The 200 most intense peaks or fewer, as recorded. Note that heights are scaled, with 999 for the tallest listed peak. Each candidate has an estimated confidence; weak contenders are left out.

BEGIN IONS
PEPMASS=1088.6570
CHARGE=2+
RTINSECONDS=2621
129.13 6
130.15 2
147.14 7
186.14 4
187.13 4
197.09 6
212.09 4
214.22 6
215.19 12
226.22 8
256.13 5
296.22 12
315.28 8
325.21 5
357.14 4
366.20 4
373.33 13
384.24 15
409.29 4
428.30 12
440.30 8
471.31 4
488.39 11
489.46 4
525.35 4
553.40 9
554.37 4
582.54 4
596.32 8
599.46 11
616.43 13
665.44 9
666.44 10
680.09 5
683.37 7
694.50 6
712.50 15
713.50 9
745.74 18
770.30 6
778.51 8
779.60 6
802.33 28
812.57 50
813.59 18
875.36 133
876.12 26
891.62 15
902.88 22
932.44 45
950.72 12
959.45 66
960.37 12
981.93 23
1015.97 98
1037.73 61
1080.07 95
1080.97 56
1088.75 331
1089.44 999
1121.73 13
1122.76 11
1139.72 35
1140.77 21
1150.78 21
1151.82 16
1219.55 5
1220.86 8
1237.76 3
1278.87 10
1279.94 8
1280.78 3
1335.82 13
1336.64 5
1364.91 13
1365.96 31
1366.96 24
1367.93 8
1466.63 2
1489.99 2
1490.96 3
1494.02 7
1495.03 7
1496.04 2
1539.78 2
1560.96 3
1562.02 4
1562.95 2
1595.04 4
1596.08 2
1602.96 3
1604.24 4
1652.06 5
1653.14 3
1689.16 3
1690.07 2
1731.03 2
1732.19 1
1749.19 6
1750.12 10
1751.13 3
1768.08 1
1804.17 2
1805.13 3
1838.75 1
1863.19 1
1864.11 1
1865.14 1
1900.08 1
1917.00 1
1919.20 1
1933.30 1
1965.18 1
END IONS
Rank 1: LTVNPGTKSKLPKPVQDLIK, probability 0.99
PTMs: none
Elemental formula: C99H174N26O28
Calculated monoisotopic mass: 2175.2991 Da
From protein: Poly [ADP-ribose] polymerase 1 (PARP1, P09874)
Position in protein: 655-674
Species: Homo sapiens
Fragment matches:
m/z 129.13: y1-H2O
m/z 147.14: y1
m/z 187.13: a2
m/z 197.09: b2-H2O
m/z 215.19: b2
m/z 296.22: b3-H2O
m/z 373.33: y3
m/z 428.30: b4
m/z 471.31: y4-NH3
m/z 488.39: y4
m/z 489.46: y4 M+1
m/z 525.35: b5
m/z 599.46: y5-NH3
m/z 616.43: y5
m/z 665.44: b7-H2O
m/z 666.44: b7-NH3
m/z 683.37: b7
m/z 812.57: y7
m/z 813.59: y7 M+1
m/z 875.36: y16²⁺
m/z 902.88: b17²⁺
m/z 932.44: y17²⁺
m/z 959.45: b18²⁺
m/z 981.93: y18²⁺
m/z 1015.97: b19²⁺
m/z 1037.73: y9
m/z 1080.07: p-H2O²⁺
m/z 1121.73: b11-H2O
m/z 1139.72: b11
m/z 1140.77: b11 M+1
m/z 1150.78: y10
m/z 1151.82: y10 M+1
m/z 1278.87: y11
m/z 1279.94: y11 M+1
m/z 1364.91: b13
m/z 1365.96: y12
m/z 1366.96: y12 M+1
m/z 1494.02: y13
m/z 1495.03: y13 M+1
m/z 1560.96: b15
m/z 1595.04: y14
m/z 1596.08: y14 M+1
m/z 1652.06: y15
m/z 1653.14: y15 M+1
m/z 1689.16: b16
m/z 1690.07: b16 M+1
m/z 1749.19: y16
m/z 1804.17: b17
m/z 1805.13: b17 M+1

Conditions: Sample organism: Homo sapiens. Sample details: strain: HEK293T; material: cells; extract: GFP-Trap immunoprecipitate, on-bead tryptic digest. The proteins had been digested by trypsin. The mass spectrometer used was Orbitrap Fusion, with HCD as the fragmentation method. The fragment scans are low resolution (about ±0.5 m/z).